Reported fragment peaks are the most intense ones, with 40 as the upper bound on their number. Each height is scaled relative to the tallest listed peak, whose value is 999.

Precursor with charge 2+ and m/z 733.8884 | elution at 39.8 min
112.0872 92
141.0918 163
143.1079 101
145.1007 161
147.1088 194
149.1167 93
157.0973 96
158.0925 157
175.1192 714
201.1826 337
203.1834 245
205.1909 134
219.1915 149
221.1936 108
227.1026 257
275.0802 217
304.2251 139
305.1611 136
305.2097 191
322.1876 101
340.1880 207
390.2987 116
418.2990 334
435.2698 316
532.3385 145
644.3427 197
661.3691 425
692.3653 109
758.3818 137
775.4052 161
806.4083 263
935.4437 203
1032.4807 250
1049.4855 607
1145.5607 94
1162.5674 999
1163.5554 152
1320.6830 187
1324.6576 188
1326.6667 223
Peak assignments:
  112.09 imm R-NH3
  158.09 y(1)-NH3+
  175.12 y(1)+
  227.10 int PE
  275.08 int NC(+57.02)
  305.16 y(2)-NH3+
  322.19 y(2)+
  340.19 int PEL
  390.30 a(1)+
  418.30 b(1)+
  435.27 y(3)+
  532.34 b(2)+
  644.34 y(5)-NH3+
  661.37 y(5)+
  692.37 b(3)+
  758.38 y(6)-NH3+
  775.41 y(6)+
  806.41 b(4)+
  935.44 y(7)+
  1049.49 y(8)+
ID: (+304.21)-LNC(+57.02)NPELFR 0.99
Modifications: an iTRAQ 8-plex tag on the N-terminus and carbamidomethylation on C3 | Elemental formula: C57[13C]7H103N18[15N]O18S | Theoretical neutral mass: 1465.7654 Da | Precursor mass error: -2.2 ppm | Share of listed intensity explained: 54% | Backbone bonds with an ion: 7 of 8 | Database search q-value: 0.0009

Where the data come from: The sample is from Capra hircus. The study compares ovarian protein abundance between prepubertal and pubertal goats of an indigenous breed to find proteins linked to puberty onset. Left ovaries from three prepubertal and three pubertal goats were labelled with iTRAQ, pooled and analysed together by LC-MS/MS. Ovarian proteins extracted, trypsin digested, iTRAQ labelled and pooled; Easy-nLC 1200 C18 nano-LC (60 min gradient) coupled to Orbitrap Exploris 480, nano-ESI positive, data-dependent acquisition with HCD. Experimental condition: strain: Anhui white goat; material: ovary; itraq mix: prepubertal and pubertal ovaries. Proteolysis: trypsin.